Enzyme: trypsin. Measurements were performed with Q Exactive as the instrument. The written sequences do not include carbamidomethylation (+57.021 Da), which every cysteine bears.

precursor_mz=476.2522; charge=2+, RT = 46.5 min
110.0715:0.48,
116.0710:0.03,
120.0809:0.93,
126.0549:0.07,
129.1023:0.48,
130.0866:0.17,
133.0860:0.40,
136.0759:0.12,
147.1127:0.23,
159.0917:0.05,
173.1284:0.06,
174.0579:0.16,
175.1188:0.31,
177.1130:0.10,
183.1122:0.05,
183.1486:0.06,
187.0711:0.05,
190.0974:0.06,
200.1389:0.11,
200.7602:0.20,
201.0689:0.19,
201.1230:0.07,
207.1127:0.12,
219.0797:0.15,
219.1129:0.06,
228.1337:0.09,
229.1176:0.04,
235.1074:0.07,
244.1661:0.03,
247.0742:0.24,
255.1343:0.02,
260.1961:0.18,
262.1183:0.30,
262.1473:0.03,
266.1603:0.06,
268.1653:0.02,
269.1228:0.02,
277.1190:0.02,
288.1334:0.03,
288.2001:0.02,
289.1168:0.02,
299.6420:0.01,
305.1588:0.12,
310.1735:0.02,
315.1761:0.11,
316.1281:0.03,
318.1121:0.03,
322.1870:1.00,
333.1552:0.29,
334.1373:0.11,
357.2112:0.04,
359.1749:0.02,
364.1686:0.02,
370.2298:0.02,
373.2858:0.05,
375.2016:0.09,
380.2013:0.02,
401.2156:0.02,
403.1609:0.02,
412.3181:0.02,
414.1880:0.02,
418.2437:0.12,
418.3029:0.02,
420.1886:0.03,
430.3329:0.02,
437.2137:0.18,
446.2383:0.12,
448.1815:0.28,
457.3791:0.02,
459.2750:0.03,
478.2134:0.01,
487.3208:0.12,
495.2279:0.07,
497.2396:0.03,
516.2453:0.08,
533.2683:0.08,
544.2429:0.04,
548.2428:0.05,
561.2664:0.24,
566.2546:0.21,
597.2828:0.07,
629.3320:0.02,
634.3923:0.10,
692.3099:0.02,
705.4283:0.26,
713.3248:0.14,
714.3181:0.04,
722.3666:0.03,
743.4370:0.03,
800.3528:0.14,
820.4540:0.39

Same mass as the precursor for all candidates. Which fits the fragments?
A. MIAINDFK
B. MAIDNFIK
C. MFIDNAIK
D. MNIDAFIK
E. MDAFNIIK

The answer is E, MDAFNIIK.

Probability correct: 0.99
Marked peaks: 120.0809 is F immonium, 129.1023 is y_1-H2O, 820.4540 is y_7, 333.1552 is internal-AFN, 448.1815 is internal-DAFN, 705.4283 is y_6, 247.0742 is b_2, 147.1127 is y_1, 260.1961 is y_2, 130.0866 is y_1-NH3, 219.0797 is a_2, 446.2383 is internal-AFNI, 487.3208 is y_4, 334.1373 is internal-DAF, 634.3923 is y_5, 375.2016 is internal-FNI, 373.2858 is y_3, 244.1661 is y_4^2+, 318.1121 is b_3, 692.3099 is b_6